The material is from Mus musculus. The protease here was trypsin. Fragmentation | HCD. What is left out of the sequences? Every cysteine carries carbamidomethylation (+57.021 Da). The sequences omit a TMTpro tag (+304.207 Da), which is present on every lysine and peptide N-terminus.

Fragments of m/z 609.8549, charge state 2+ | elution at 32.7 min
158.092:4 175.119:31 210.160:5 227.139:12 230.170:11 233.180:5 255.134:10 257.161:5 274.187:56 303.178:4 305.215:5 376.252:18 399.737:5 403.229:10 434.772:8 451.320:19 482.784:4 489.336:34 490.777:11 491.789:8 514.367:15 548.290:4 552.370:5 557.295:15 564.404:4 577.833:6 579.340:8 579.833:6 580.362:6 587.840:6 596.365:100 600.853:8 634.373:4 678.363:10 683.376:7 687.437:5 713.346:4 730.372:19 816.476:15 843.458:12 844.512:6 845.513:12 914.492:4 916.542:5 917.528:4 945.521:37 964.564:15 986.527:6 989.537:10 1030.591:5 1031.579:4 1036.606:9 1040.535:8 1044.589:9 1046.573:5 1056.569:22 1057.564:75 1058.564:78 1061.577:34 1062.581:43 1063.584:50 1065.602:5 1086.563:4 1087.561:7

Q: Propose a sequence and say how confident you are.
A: ALPTEEVR (prob. 0.98)

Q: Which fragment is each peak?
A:
  158.092 y1-17
  175.119 y1
  257.161 y2-17
  274.187 y2
  305.215 cleaved tag
  376.252 b1
  403.229 y3
  489.336 b2
  600.853 precursor-18^2+
  687.437 b4
  713.346 y6-17
  730.372 y6
  816.476 b5
  843.458 y7
  917.528 a6
  945.521 b6
  1044.589 b7